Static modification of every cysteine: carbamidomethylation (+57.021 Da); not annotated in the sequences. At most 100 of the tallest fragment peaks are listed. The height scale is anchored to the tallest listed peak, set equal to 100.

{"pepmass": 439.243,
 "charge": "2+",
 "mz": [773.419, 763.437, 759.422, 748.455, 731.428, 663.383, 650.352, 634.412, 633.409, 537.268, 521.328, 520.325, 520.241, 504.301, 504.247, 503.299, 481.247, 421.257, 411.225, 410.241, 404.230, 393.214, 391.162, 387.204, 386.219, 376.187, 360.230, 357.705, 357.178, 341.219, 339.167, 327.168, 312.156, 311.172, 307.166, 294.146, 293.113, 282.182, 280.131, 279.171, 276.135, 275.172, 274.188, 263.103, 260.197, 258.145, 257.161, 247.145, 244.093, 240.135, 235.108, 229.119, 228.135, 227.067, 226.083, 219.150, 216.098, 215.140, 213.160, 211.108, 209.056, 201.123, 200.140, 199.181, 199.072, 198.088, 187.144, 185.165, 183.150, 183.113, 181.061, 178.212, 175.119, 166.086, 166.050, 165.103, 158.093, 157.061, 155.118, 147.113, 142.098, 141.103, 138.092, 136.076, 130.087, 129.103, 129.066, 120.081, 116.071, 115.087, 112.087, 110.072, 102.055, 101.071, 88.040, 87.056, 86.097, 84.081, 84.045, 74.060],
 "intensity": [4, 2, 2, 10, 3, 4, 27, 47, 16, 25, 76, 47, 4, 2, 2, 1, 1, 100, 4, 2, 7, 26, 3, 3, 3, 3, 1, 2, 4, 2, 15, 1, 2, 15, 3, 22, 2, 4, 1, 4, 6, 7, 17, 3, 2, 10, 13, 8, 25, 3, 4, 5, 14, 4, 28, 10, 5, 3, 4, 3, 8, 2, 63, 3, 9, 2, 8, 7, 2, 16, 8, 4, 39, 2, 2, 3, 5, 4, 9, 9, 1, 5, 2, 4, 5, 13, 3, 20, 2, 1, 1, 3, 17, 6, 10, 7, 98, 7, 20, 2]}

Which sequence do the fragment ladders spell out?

Since the precursor at m/z 439.243 has charge 2+, its neutral mass is 876.471 Da.

y ions read from the C-terminal end; the starting point is water plus a proton (19.018):
y1 147.113: +128.095 = K
y2 294.146: +147.033 = M(+15.99)
y4 537.268: +243.122 = a mass that would fit D + K, or R + S
y5 650.352: +113.084 = L/I
y6 763.437: +113.085 = L/I
Gap from the last y ion to MH+: 114.04 = N

b-ion ladder, read starting at the N-terminus, from a single proton (1.007):
b2 228.135: +227.128 = a mass that would fit A + R, or L/I + N, or Q + V
b3 341.219: +113.084 = L/I

These steps get as far as NLL<243.122>M(ox)K, leaving the gaps open. Read L as L or I.

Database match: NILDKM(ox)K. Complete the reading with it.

Gap 243.122 -> DK (243.122)
The peptide's calculated mass is 876.474 Da.

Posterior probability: 99%
Fragment matches: 84.081 [immonium K-17], 86.097 [immonium L/I], 87.056 [a1], 88.040 [immonium D], 129.103 [y1-18], 130.087 [y1-17], 147.113 [y1], 200.140 [a2], 211.108 [b2-17], 228.135 [b2], 276.135 [y2-18], 294.146 [y2], 341.219 [b3], 357.178 [b6-18^2], 391.162 [internal-DKM(ox)], 404.230 [y3-18], 504.247 [internal-LDKM(ox)], 520.241 [y4-17], 537.268 [y4], 650.352 [y5], 763.437 [y6]